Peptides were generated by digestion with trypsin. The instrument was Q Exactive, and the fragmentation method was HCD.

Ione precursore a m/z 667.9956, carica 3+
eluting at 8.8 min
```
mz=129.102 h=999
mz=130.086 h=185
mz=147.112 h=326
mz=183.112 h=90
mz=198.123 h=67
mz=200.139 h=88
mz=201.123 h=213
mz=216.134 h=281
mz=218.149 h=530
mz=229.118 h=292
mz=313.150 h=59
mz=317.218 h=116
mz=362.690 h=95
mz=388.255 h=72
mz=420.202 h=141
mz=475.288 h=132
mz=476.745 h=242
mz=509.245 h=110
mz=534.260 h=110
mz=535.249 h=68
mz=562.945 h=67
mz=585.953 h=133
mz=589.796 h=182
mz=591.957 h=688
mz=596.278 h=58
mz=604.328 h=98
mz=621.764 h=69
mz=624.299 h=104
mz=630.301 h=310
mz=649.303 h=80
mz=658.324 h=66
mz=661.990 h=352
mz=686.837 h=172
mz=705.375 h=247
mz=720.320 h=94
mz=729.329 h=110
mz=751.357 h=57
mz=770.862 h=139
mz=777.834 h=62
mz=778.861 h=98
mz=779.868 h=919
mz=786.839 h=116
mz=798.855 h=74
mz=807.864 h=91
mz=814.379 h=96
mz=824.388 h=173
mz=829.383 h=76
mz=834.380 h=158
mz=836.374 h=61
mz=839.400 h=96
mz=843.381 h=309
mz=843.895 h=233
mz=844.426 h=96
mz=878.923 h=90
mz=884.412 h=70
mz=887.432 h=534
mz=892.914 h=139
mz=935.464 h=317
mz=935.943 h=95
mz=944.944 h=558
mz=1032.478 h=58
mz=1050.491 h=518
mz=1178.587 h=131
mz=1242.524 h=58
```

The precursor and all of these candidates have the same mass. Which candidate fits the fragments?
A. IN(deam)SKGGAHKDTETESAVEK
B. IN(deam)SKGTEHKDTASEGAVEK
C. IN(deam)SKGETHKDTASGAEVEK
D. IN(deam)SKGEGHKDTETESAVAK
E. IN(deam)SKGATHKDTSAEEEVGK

Candidate D. Matched ions (b and y): 8 for A, 8 for B, 9 for C, 25 for D and 6 for E.

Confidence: very strong, 99%
Fragment matches:
y_1: 147.11
y_2: 218.15
y_3: 317.22
y_4: 388.26
y_5: 475.29
y_6: 604.33
y_7: 705.38
y_9: 935.46
y_10: 1050.49
y_11: 1178.59
y_11(2+): 589.80
y_12(2+): 658.32
y_13(2+): 686.84
y_14(2+): 751.36
y_15(2+): 779.87
y_16(3+): 562.95
y_17(2+): 887.43
y_17(3+): 591.96
y_18(2+): 944.94
y_18(3+): 630.30
b_2: 229.12
b_8: 824.39
b_9(2+): 476.75
b_10(2+): 534.26
b_12(2+): 649.30
b_15(2+): 807.86
b_16(2+): 843.38
b_17(2+): 892.91
y_1-18: 129.10
y_1-17: 130.09
y_2-18: 200.14
y_10-18: 1032.48
y_15-18(2+): 770.86
y_17-17(2+): 878.92
y_18-18(2+): 935.94
b_15-18(2+): 798.86
b_16-18(2+): 834.38
a_2: 201.12
precursor-18(3+): 661.99
int SK-18: 198.12
int SK: 216.13